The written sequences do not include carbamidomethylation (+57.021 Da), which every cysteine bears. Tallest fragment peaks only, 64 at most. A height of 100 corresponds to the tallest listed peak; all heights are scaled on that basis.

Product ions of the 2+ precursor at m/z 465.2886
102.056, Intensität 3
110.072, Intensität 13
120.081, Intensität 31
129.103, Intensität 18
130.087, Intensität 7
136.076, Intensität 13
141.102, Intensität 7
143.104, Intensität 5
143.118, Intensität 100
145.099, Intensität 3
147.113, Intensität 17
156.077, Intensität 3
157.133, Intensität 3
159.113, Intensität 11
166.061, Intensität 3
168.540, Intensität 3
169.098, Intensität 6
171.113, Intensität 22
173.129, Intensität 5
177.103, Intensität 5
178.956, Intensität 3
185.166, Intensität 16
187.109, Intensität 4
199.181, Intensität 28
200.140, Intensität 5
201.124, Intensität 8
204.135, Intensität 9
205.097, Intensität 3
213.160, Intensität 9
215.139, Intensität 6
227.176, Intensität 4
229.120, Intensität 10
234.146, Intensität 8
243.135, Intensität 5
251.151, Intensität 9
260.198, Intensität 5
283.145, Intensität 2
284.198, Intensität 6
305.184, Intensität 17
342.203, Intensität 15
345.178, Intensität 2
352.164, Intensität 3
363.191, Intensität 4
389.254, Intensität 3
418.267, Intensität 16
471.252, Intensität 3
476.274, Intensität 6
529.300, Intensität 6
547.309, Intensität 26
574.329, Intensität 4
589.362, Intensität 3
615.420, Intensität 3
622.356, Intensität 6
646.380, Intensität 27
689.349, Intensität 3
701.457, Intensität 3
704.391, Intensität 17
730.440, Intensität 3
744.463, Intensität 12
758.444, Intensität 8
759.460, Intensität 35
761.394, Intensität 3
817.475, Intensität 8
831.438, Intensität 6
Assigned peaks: {"147.113": "y1 +K", "204.135": "y2 +G", "305.184": "y3 +T", "418.267": "y4 +L", "547.309": "y5 +E", "646.380": "y6 +V", "759.460": "y7 +L", "171.113": "b2 +GI", "284.198": "b3 +L", "129.103": "y1-H2O", "130.087": "y1-NH3", "187.109": "y2-NH3", "201.124": "y4-NH3(2+)", "529.300": "y5-H2O", "143.118": "a2", "185.166": "internal LV-CO", "199.181": "internal IL-CO", "213.160": "internal LV", "215.139": "internal LT", "227.176": "internal IL", "229.120": "internal VE", "243.135": "internal EL", "342.203": "internal LVE", "102.056": "imm E"}
Hits:
#1 GILVELTGK 0.99
Precursor mass error: +3.6 ppm; Cleavages seen: 7 of 8; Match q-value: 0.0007; Residues the ladder does not order: G1-I2

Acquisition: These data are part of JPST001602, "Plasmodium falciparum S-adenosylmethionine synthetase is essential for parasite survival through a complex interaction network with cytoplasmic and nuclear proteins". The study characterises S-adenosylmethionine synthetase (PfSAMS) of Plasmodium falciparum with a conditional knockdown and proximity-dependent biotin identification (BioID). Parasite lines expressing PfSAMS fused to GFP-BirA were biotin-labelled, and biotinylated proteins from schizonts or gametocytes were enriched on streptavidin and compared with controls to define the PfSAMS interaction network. Sample conditions: organism: Plasmodium falciparum; strain: NF54; extract: streptavidin pull-down of biotinylated proteins; method: nanoLC-MS/MS Orbitrap Exploris 480 DDA positive mode. Digestion of the proteins employed trypsin. Peptide fragmentation: HCD.